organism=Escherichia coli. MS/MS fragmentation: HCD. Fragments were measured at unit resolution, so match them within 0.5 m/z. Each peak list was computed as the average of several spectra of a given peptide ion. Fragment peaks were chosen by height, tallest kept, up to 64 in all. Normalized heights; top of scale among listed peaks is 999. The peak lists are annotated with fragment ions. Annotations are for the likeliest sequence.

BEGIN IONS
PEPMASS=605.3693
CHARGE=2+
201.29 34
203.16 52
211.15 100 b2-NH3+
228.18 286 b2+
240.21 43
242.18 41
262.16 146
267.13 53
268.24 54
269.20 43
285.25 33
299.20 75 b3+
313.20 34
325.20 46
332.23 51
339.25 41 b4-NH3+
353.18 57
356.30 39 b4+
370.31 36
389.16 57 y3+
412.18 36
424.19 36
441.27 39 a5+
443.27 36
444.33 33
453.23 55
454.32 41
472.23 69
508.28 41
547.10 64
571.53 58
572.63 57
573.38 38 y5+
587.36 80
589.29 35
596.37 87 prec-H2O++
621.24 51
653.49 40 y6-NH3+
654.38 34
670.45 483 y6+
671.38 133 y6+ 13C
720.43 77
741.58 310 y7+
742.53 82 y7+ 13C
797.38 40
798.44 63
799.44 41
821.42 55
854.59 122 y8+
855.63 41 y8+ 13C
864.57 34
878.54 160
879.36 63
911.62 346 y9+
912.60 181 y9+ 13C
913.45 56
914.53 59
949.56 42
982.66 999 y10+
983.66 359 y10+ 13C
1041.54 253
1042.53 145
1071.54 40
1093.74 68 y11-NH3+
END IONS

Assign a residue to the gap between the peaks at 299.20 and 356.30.
The separation is 57.10, consistent with glycine (G) at residue mass 57.02.

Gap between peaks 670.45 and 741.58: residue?
A residue mass of 71.04, that of alanine (A), matches the observed gap of 71.13.

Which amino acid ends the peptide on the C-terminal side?
Arginine, written R.

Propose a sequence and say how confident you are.
VQAGLAPALITR, probability 0.99